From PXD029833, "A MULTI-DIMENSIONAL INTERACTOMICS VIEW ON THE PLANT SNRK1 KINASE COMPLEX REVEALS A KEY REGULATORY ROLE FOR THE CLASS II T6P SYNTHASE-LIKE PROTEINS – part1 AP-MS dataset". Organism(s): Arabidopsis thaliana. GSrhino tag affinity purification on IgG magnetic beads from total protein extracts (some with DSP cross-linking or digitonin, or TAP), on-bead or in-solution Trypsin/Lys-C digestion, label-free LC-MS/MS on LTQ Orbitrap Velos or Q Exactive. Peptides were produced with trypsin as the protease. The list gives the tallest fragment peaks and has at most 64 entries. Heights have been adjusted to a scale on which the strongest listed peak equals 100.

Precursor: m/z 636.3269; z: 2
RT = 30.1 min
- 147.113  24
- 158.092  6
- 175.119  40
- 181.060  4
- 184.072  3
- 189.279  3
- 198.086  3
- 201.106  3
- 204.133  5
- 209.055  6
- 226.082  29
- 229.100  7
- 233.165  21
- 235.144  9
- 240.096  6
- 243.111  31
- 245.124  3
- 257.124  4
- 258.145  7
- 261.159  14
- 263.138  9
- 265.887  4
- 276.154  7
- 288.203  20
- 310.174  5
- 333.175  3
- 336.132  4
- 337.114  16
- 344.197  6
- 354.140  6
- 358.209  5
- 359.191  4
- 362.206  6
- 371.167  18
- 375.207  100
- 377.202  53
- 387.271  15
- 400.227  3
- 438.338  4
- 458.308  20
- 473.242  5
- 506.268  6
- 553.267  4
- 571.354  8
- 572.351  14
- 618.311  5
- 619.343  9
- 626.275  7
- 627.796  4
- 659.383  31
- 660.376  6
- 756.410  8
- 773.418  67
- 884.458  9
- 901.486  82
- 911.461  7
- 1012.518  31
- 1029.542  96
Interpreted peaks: y9 1029.542, y8 901.486, y7 773.418, y1 175.119, y9-NH3 1012.518, y6 659.383, b2 243.111, b2-NH3 226.082, y2 288.203, y4 458.308, b3 371.167, y3 387.271, y5 572.351, y8-NH3 884.458, b3-NH3 354.140, y9-H2O^2+ 506.268, y1-NH3 158.092, internal-QQ 257.124
Rank 1: NQQQNSNAVLR
Posterior probability: 99%
Alternative assignments: nothing close
Modifications: none | Monoisotopic mass: 1270.6378 Da | Error: +1.1 ppm | Share of listed intensity explained: 56% | Backbone bonds with an ion: 9 of 10 | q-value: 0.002 | Precursor neutral mass: 1270.639 Da | Order not fixed by the main ion series: N1-Q2